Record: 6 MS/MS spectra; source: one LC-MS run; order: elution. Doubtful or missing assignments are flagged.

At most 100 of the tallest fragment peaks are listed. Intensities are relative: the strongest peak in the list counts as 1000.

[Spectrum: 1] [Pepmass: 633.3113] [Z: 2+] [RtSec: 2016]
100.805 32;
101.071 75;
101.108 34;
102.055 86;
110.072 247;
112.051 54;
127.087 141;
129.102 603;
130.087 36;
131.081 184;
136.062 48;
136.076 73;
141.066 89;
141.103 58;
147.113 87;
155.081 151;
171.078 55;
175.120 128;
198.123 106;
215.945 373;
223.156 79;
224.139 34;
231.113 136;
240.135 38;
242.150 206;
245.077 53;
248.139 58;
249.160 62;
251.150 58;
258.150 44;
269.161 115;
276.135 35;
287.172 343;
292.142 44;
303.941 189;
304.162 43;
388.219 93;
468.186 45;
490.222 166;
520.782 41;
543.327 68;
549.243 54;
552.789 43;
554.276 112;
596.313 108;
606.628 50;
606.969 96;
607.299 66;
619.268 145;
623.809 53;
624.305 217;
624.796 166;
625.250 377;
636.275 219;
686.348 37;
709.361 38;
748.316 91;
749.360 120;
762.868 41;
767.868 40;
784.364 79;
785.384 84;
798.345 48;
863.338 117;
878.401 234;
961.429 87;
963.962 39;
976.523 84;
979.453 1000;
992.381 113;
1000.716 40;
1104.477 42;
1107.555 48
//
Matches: unidentified
Some peaks fit a peptide that may have been co-isolated: QFEDEEGEER (2+, m/z 634.26): y1 at 175.120, b2 at 276.135, y2 at 304.162, y4 at 490.222, y5 at 619.268, y6 at 748.316, y7 at 863.338, y8 at 992.381

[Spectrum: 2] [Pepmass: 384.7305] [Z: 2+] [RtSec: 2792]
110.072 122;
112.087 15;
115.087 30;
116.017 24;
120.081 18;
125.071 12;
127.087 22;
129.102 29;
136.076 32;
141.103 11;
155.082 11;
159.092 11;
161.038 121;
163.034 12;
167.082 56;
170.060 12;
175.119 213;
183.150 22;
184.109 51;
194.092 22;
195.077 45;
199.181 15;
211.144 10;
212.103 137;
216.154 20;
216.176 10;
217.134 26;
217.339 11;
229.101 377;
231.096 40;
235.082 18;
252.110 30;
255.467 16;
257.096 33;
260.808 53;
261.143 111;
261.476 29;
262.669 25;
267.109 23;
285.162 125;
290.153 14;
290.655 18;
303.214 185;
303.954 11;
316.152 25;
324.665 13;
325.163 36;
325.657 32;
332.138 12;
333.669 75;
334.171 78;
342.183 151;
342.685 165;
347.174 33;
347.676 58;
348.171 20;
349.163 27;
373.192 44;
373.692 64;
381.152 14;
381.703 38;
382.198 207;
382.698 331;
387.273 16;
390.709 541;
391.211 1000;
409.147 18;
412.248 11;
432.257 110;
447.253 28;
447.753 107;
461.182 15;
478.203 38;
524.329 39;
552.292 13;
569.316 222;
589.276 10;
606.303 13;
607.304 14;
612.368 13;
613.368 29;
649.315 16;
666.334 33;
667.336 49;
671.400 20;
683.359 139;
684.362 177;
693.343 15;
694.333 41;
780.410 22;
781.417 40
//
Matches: unassigned

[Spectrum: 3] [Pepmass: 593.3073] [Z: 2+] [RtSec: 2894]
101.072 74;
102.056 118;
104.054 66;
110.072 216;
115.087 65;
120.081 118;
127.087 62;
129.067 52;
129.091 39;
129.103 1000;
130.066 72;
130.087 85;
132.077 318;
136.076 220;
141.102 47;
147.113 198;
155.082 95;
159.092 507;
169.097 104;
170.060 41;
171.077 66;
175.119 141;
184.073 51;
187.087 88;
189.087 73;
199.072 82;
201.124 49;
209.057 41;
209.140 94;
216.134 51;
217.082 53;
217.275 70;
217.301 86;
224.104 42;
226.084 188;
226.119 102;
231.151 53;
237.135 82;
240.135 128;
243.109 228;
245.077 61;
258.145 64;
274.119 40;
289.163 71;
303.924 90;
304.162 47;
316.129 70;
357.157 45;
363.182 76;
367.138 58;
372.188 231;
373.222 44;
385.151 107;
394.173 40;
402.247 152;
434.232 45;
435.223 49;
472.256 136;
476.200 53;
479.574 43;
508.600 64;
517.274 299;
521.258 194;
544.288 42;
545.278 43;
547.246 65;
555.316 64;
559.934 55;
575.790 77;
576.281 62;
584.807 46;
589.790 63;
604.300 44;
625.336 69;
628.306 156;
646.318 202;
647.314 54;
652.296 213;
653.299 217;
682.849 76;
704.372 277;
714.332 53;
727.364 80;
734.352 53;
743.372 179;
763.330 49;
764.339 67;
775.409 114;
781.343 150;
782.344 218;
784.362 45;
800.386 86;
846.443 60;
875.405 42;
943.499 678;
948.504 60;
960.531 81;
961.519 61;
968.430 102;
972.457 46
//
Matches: {"QNAQNLDLNR": "35%"}
Marked peaks: y1 +R at 175.119, y2 +N at 289.163, y3 +L at 402.247, y4 +D at 517.274, y8 at 943.499, y8++ at 472.256, b2 +QN at 243.109, b7 at 784.362, b2-NH3 at 226.084, a1 at 101.072

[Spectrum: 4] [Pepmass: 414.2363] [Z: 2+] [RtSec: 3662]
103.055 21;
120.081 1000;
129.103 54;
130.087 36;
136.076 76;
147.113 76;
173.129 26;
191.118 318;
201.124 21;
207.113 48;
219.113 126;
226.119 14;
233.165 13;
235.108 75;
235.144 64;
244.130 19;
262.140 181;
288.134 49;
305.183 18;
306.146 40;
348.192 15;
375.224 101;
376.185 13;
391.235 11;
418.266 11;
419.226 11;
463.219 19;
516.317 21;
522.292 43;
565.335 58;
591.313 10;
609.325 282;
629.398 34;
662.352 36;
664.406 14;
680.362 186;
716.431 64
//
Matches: {"YVFLGTK": "95%"}
Modifications: none
Monoisotopic mass: 826.4589 Da
Intensity explained: 45%
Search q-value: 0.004
Marked peaks: y1 +K at 147.113, y3 +GT at 305.183, y4 +L at 418.266, y5 +F at 565.335, y6 +V at 664.406, y1-H2O at 129.103, y1-NH3 at 130.087, y4-NH3++ at 201.124, a2 at 235.144, imm. F at 120.081, imm. Y at 136.076

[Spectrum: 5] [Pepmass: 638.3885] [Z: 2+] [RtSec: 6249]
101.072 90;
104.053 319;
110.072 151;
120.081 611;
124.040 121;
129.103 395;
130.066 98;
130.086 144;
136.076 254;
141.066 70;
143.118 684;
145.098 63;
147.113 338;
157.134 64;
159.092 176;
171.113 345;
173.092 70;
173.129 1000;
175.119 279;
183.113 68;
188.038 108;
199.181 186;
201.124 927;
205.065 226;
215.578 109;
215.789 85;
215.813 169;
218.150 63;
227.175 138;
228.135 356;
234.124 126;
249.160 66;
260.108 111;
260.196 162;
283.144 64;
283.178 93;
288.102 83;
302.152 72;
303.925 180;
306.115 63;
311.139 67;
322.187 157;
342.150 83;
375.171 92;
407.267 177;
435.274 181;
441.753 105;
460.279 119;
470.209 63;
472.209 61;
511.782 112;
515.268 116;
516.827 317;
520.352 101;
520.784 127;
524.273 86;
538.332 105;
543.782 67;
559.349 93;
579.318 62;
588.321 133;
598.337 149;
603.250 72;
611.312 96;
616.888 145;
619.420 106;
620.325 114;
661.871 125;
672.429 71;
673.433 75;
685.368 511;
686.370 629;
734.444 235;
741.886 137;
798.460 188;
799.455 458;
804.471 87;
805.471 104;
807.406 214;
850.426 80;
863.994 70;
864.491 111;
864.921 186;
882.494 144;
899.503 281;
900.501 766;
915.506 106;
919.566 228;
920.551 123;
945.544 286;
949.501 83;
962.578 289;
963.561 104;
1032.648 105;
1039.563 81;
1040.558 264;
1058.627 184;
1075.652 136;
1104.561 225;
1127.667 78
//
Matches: unassigned

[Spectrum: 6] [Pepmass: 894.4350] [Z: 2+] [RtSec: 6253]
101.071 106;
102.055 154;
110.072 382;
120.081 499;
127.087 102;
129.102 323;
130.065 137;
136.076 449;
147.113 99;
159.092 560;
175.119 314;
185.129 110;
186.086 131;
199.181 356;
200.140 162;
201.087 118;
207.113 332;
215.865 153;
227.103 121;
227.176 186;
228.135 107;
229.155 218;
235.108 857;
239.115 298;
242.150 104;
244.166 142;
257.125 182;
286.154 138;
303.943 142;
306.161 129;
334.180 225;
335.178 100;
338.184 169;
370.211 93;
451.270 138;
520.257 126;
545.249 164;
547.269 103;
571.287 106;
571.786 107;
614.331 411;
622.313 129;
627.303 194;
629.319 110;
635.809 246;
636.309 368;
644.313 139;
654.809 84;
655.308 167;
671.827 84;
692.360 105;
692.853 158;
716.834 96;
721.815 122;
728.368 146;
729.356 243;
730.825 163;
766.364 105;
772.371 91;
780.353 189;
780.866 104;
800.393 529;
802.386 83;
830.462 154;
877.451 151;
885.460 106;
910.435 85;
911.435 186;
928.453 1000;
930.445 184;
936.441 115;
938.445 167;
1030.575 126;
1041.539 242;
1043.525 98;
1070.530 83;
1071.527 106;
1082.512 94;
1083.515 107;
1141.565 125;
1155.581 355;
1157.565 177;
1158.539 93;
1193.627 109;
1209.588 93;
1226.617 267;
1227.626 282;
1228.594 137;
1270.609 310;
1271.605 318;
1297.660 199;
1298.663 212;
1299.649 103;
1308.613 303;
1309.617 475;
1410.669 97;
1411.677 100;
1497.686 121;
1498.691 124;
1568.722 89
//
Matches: no reliable match

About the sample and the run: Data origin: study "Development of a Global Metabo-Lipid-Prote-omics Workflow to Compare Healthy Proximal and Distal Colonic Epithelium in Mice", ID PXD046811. Sample source (organism): Mus musculus. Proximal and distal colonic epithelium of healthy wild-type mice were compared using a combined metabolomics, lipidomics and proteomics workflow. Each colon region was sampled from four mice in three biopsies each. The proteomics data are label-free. Sample details: genotype: wild type; health: healthy. Digest: trypsin. Instrument: Q Exactive HF-X (fragmentation by HCD).